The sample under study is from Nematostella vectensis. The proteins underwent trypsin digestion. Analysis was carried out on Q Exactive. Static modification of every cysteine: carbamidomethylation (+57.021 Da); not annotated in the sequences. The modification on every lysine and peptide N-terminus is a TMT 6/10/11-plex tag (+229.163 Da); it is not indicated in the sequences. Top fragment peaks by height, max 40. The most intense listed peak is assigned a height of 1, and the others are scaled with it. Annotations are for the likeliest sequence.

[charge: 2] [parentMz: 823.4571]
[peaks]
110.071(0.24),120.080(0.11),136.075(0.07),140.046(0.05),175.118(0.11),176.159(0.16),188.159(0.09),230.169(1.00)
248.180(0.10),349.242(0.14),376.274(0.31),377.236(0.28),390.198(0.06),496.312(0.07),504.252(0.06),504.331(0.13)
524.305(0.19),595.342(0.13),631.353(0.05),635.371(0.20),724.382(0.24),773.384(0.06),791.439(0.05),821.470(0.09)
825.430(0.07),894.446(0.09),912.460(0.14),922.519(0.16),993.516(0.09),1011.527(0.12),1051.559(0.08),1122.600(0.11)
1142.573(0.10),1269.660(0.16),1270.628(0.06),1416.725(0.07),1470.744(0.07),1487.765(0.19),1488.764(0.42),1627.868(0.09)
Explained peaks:
230.169 → whole tag
376.274 → y1
377.236 → b1
724.382 → b4
635.371 → y3
524.305 → b2
1269.660 → y9
922.519 → y6
349.242 → a1
912.460 → b6
504.331 → y2
595.342 → b3
1011.527 → b7
120.080 → immonium F
1122.600 → y8
1142.573 → b8
993.516 → b7-H2O
821.470 → y5
894.446 → b6-H2O
1051.559 → y7
825.430 → b5
496.312 → a2
1270.628 → b9
Top hit: FFAETSVMQK (prob. 99%)
Modifications: only the fixed ones | Molecular formula: C70[13C]8H122N14[15N]2O20S | Theoretical neutral mass: 1644.8951 Da | Error: +2.8 ppm | Intensity explained: 68% | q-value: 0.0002 | From protein: G-protein coupled receptors family 1 profile domain-containing protein (NEMVEDRAFT_v1g244348, A7SCR3) | Location: 265-274 | Taxon: Nematostella vectensis